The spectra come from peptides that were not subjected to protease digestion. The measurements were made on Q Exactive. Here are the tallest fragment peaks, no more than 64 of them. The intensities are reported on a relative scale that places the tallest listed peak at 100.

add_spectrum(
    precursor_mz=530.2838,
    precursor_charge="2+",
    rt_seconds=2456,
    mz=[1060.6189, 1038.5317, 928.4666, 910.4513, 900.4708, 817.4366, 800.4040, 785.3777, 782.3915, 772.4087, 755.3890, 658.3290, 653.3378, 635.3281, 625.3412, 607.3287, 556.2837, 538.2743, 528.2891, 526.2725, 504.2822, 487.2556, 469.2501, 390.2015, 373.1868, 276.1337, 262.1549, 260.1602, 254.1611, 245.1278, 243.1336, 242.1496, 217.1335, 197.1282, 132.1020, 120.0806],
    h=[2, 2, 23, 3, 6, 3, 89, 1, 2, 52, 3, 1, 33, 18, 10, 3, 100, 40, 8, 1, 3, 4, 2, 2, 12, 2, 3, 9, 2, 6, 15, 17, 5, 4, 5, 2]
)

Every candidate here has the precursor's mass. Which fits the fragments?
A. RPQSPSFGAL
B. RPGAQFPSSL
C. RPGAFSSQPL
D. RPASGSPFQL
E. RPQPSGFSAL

The answer is D. How many b and y ions does each candidate match? 7 for A, 3 for B, 3 for C, 9 for D and 3 for E.

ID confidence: firm
Fragment assignments:
m/z 132.1020: y1
m/z 260.1602: y2
m/z 504.2822: y4
m/z 254.1611: b2
m/z 469.2501: b5
m/z 556.2837: b6
m/z 653.3378: b7
m/z 800.4040: b8
m/z 928.4666: b9
m/z 242.1496: y2-H2O
m/z 243.1336: y2-NH3
m/z 390.2015: y3-NH3
m/z 487.2556: y4-NH3
m/z 538.2743: b6-H2O
m/z 635.3281: b7-H2O
m/z 782.3915: b8-H2O
m/z 910.4513: b9-H2O
m/z 528.2891: a6
m/z 625.3412: a7
m/z 772.4087: a8
m/z 900.4708: a9
m/z 217.1335: internal PF-CO
m/z 245.1278: internal PF
m/z 276.1337: internal FQ
m/z 373.1868: internal PFQ
m/z 120.0806: Imm-F